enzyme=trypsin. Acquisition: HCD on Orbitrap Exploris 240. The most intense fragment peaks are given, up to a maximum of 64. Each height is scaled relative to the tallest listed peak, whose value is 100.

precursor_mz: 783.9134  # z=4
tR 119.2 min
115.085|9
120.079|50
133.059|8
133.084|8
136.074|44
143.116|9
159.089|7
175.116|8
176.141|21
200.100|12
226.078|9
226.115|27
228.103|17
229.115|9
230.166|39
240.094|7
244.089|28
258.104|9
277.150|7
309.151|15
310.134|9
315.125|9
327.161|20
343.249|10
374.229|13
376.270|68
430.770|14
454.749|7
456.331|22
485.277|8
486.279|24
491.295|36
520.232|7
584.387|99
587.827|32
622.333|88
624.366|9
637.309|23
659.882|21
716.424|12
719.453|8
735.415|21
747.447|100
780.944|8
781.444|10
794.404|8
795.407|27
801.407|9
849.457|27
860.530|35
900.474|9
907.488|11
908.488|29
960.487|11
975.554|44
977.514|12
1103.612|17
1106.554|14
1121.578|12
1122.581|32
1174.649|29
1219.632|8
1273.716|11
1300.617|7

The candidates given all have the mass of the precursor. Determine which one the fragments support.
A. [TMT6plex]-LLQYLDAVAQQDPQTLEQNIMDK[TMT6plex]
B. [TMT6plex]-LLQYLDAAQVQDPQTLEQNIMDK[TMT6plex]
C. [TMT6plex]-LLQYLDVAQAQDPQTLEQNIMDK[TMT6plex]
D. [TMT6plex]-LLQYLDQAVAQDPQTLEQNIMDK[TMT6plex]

[TMT6plex]-LLQYLDQAVAQDPQTLEQNIMDK[TMT6plex], candidate D.

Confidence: 99%
Annotated peaks: imm. Y at 136.074, int. QA at 200.100, int. PQ at 226.115, int. LD at 229.115, whole tag at 230.166, int. EQ-H2O at 240.094, int. DQ at 244.089, int. EQ at 258.104, int. YL at 277.150, int. PQT-H2O at 309.151, int. DQA at 315.125, int. PQT at 327.161, b1 at 343.249, y1 at 376.270, b2 at 456.331, y2 at 491.295, int. QYLD at 520.232, b3 at 584.387, y3 at 622.333, a4 at 719.453, y4 at 735.415, b4 at 747.447, y5 at 849.457, b5 at 860.530, y6-NH3 at 960.487, b6 at 975.554, y6 at 977.514, b7 at 1103.612, y7 at 1106.554, b8 at 1174.649, y8 at 1219.632, b9 at 1273.716